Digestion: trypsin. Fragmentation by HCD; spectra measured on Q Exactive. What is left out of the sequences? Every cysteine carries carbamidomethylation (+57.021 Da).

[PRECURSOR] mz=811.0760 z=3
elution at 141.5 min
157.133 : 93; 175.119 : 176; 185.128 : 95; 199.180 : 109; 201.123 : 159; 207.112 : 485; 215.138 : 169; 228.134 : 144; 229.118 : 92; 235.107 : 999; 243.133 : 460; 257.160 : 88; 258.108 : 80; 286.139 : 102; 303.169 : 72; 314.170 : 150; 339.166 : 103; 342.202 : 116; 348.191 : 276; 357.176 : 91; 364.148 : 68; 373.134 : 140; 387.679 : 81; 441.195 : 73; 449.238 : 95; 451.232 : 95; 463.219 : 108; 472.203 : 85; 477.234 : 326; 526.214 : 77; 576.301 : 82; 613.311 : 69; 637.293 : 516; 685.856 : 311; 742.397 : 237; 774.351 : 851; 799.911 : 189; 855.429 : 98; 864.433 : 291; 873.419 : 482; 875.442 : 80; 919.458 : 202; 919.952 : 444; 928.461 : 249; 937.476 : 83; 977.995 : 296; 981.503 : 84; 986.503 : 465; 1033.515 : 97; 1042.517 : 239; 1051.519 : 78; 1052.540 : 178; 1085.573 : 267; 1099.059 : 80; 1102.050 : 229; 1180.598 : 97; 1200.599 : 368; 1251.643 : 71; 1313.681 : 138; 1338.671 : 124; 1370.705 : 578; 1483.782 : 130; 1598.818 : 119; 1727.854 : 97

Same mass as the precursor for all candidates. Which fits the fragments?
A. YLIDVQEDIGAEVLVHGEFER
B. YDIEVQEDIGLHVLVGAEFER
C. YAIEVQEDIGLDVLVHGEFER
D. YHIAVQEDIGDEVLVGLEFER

C (YAIEVQEDIGLDVLVHGEFER). b and y ions with a match: 8 for A, 2 for B, 26 for C and 3 for D.

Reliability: 0.99
Labelled peaks: internal AI-CO 157.133; y1 175.119; internal AI 185.128; internal EV-CO 201.123; a2 207.112; internal IE-CO 215.138; internal VQ 228.134; internal EV 229.118; b2 235.107; internal IE 243.133; internal QE 258.108; internal DIG 286.139; internal AIE 314.170; internal EVQ-H2O 339.166; internal IEV 342.202; b3 348.191; internal EVQ 357.176; internal QED 373.134; y6^2+ 387.679; a4 449.238; y3 451.232; internal VQED 472.203; b4 477.234; b5 576.301; y5 637.293; y12^2+ 685.856; y13^2+ 742.397; y6 774.351; y14^2+ 799.911; y15-H2O^2+ 855.429; y15^2+ 864.433; y7 873.419; y16-H2O^2+ 919.458; y16-NH3^2+ 919.952; y16^2+ 928.461; y17^2+ 977.995; y8 986.503; y18-H2O^2+ 1033.515; y18^2+ 1042.517; y9 1085.573; y19^2+ 1099.059; y10 1200.599; y11 1313.681; y12 1370.705; y13 1483.782; y14 1598.818; y15 1727.854
Apparently also in the isolation window: GGGISAQAEAIMYGVAK, 2+, precursor 811.92. Ions: y9 981.503; y10 1052.540; y11 1180.598; y12 1251.643; y13 1338.671